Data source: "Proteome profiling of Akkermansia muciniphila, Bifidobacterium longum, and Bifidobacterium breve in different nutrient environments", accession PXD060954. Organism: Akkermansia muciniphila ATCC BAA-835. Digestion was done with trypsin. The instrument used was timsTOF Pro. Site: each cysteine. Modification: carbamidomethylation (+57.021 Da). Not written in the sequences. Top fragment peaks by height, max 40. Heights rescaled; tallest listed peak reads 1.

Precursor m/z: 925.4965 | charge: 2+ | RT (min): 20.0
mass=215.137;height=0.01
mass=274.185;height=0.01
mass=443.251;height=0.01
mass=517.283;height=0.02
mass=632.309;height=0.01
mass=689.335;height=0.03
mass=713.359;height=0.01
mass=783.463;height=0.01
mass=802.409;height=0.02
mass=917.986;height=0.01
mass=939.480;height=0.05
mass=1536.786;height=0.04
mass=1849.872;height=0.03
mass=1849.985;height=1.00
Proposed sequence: TLVLEVQQHIGDGWVR
Conf.: 99%
Mods: none | Elemental formula: C83H132N24O24 | Precursor error: -3.3 ppm | Cleavages seen: 9 of 15 | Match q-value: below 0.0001 | Protein: ATP synthase subunit beta (atpD, B2UNX4) | Protein positions: 45-60 | Neutral mass: 1848.978 Da | Residues the ladder does not order: T1-L2, L4-Q7, G13-W14, V15-R16
Assigned peaks: y2 at 274.185, y4 at 517.283, y5 at 632.309, y6 at 689.335, y7 at 802.409, y8 at 939.480, y13 at 1536.786, b2 at 215.137, b7 at 783.463, p at 1849.985